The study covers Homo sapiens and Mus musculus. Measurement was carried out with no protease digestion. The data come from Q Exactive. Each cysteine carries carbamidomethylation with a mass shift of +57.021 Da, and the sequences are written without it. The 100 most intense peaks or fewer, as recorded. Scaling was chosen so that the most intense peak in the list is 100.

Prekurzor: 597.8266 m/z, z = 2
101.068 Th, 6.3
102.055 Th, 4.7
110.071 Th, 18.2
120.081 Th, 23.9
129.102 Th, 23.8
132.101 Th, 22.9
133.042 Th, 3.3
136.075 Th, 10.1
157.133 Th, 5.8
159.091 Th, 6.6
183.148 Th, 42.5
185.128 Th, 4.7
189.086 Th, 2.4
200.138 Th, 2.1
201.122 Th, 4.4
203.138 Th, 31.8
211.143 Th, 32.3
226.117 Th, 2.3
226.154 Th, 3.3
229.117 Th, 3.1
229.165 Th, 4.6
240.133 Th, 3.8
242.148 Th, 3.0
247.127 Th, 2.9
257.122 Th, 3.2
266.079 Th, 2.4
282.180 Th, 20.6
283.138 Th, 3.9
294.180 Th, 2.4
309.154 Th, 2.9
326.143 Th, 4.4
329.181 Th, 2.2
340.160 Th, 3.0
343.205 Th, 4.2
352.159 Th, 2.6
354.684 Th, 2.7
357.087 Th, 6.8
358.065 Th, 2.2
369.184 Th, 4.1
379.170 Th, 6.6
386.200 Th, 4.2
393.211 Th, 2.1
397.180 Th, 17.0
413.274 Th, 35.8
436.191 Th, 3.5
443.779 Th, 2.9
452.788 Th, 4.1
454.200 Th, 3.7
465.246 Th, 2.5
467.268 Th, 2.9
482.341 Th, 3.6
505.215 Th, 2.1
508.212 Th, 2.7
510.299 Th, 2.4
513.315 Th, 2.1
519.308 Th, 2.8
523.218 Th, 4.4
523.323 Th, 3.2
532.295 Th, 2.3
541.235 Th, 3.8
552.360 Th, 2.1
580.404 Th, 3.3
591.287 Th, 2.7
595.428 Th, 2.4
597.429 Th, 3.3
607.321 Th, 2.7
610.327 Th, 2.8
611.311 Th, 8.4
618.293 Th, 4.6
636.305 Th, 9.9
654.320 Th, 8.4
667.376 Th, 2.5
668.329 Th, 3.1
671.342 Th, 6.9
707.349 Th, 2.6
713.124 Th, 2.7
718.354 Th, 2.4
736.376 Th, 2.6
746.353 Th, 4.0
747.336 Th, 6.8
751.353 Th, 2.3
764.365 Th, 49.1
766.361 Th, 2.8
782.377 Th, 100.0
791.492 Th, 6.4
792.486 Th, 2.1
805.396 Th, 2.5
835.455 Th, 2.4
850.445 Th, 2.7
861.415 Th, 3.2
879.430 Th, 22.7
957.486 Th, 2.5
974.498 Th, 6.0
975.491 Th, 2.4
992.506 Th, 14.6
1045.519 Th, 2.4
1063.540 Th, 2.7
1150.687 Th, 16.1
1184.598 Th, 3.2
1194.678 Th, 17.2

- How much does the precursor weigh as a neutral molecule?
  (m/z − 1.00728) × 2 = 1193.639 Da.

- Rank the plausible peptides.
  GGGPGAGSLQPLAL
Posterior probability: 99%
Other candidates: none close

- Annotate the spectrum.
  y1 at 132.101; y2 at 203.138; y4 at 413.274; b5 at 326.143; b6 at 397.180; b7 at 454.200; b8 at 541.235; b9 at 654.320; b10 at 782.377; b11 at 879.430; b12 at 992.506; b13 at 1063.540; y2-H2O at 185.128; b6-H2O at 379.170; b7-H2O at 436.191; b8-H2O at 523.218; b9-H2O at 636.305; b10-H2O at 764.365; b11-H2O at 861.415; b12-H2O at 974.498; a6 at 369.184; internal PL-CO at 183.148; internal SL at 201.122; internal PL at 211.143; internal QP at 226.117; internal LQ at 242.148; internal PLA at 282.180; internal GPGA at 283.138; internal SLQ at 329.181; internal GSLQ at 386.200

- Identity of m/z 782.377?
  The ion at m/z 782.377 is b10, corresponding to the first 10 residues (GGGPGAGSLQ), charge 1+.

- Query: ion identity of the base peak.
  That's b10 at m/z 782.377, in other words the first 10 residues (GGGPGAGSLQ), charge 1+.

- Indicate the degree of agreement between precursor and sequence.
  Referenced to the computed m/z of 597.8275, the error is -1.5 ppm.